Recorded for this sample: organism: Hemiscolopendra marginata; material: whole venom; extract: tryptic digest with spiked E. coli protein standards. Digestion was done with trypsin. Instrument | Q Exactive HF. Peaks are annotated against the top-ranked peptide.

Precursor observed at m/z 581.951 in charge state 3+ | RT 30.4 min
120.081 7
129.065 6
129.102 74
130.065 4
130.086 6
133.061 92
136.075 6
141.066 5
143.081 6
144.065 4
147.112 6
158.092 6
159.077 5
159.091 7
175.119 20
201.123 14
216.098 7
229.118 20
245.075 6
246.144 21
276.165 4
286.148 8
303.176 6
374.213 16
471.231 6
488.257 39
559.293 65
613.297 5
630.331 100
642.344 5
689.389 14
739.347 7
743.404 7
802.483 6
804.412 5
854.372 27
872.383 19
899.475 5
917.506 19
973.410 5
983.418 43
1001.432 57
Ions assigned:
| m/z | ion |
|---|---|
| 175.119 | y1 +R |
| 303.176 | y2 +Q |
| 374.213 | y3 +A |
| 488.257 | y4 +N |
| 559.293 | y5 +A |
| 630.331 | y6 +A |
| 743.404 | y7 +I |
| 642.344 | b4 |
| 872.383 | b6 +DD |
| 1001.432 | b7 +E |
| 158.092 | y1-NH3 |
| 286.148 | y2-NH3 |
| 471.231 | y4-NH3 |
| 613.297 | y6-NH3 |
| 739.347 | b5-H2O |
| 854.372 | b6-H2O |
| 983.418 | b7-H2O |
| 159.077 | a1 |
| 143.081 | int AA |
| 245.075 | int DE |
| 159.091 | W immonium |
Putative IDs:
- (cam)-ELRWDDEIAANAQR, probability 0.50
- E(cam)LRWDDEIAANAQR, probability 0.10
- ELRWD(cam)DEIAANAQR, probability 0.05
Neutral mass: 1742.831 Da